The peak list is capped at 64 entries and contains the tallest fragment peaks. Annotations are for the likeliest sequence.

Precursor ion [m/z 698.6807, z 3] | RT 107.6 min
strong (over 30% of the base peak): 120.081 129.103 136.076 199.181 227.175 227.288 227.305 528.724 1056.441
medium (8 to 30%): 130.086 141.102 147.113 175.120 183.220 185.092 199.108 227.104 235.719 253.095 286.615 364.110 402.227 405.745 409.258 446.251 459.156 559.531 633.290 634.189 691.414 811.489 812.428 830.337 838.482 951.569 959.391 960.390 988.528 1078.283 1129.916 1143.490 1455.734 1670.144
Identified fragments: 147.113 -> y1; 830.337 -> y6; 959.391 -> y7; 1056.441 -> y8; 528.724 -> y8(2+); 227.175 -> b2; 691.414 -> b6; 838.482 -> b7; 951.569 -> b8; 129.103 -> y1-H2O; 130.086 -> y1-NH3; 199.181 -> a2; 185.092 -> int. SP; 199.108 -> int. PE-CO; 227.104 -> int. PE; 253.095 -> int. HD; 634.189 -> int. PEEC(+45.99)E; 120.081 -> immonium F; 136.076 -> immonium Y; 960.390 -> y7 M+1
Best candidate: IIVLHDFLSPEEC(+45.99)EYLK [confident, 99%]
Modifications: methylthio (MMTS) blocking on C13; Elemental formula: C96H148N20O28S2; Calculated monoisotopic mass: 2093.0213 Da; Precursor error: -0.5 ppm; Explained intensity: 54%; Backbone bonds with an ion: 8 of 16; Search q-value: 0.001; Observed mass: 2093.020 Da; Stretches of unproven order: V3-D6, E12-L16

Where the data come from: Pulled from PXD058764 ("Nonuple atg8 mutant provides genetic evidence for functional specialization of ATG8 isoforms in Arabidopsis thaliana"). Sample species: Arabidopsis thaliana. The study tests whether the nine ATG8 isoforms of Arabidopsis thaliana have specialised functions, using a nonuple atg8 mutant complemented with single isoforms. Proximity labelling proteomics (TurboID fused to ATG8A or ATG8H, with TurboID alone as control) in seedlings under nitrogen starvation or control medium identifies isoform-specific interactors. Conditions of this sample: strain: Col-0; material: seedlings, 7-day-old; extract: streptavidin pull-down of biotinylated proteins, on-bead trypsin digest. The digest was prepared with trypsin. The fragmentation method was HCD, and the measurements were made on Orbitrap Exploris 480.